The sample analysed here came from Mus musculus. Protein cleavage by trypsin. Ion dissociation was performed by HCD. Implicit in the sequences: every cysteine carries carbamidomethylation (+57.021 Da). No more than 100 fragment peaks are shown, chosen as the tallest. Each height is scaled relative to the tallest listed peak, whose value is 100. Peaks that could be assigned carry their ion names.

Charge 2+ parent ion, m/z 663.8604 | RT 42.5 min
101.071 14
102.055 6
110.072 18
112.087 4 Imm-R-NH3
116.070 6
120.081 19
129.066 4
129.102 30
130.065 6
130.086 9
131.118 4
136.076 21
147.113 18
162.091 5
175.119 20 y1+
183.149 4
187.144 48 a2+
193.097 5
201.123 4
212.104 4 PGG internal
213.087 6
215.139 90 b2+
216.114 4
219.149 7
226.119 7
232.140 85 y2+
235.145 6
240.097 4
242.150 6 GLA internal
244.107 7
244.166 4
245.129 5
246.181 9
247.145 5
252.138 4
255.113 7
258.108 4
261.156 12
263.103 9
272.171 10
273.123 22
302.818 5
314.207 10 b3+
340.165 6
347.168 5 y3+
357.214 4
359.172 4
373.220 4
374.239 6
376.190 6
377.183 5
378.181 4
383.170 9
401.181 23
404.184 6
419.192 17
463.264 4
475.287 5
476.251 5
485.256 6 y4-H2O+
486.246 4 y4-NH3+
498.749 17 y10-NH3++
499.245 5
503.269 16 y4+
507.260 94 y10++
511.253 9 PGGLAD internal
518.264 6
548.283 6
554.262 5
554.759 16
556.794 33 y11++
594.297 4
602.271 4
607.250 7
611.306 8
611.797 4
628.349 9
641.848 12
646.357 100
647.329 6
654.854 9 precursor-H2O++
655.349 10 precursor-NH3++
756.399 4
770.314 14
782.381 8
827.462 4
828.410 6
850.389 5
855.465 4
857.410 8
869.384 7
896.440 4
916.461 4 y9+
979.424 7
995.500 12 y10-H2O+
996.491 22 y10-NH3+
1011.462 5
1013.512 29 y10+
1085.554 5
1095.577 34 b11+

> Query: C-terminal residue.
Arginine, i.e. R.

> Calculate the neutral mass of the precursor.
The m/z less the proton mass (1.00728), all multiplied by 2, is 1325.706 Da.

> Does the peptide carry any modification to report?
None to report.

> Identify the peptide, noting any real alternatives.
TIVPGGLADRDGR (prob. 0.99)

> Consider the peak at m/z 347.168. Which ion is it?
m/z 347.168 is assigned as y3+, that is, the last 3 residues (DGR), charge 1+.

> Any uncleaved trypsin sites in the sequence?
It contains 1, located after R10.

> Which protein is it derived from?
InaD-like protein (Patj, Q63ZW7), residues 274 to 286.

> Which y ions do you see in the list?
y1, y2, y3, y4, y9, y10 and y11.